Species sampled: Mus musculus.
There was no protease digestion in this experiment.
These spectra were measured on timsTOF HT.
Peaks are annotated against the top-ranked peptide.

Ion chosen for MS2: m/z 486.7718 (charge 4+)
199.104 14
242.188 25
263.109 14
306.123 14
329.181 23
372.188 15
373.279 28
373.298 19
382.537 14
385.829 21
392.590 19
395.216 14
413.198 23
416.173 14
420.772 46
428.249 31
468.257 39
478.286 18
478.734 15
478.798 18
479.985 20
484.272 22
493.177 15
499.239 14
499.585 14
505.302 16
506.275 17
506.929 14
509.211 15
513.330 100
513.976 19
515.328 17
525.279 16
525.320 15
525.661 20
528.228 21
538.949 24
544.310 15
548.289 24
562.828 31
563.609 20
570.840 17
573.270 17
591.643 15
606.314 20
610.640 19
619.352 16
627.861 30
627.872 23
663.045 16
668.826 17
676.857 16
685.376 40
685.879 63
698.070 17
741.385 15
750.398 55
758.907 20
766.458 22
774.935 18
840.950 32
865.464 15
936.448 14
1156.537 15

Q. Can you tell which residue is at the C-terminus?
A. Lysine (K)

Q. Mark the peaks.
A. [(242.19, "y2-18"), (329.18, "b3"), (373.28, "y3"), (420.77, "y7^2+"), (428.25, "b4"), (468.26, "internal PRVD"), (506.28, "y13^3+"), (513.33, "y9^2+"), (570.84, "y10^2+"), (619.35, "y11-17^2+"), (627.86, "y11^2+"), (676.86, "y12-17^2+"), (685.38, "y12^2+"), (685.88, "y12^2+ M+1"), (750.40, "y13-17^2+"), (758.91, "y13^2+")]

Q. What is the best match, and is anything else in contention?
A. {"AKEVFDNDGKPRVDILK": "secure, 99%"}

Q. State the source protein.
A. Protein phosphatase 3 catalytic subunit alpha (Ppp3ca, P63328), residues 31 to 47.

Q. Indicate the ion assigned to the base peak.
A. The m/z 513.330 peak is y9^2+, meaning the last 9 residues (GKPRVDILK), charge 2+.

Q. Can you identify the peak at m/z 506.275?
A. You are looking at y13^3+ at m/z 506.275, which corresponds to the last 13 residues (FDNDGKPRVDILK), charge 3+.

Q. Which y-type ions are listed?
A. y3, y7, y9, y10, y11, y12 and y13.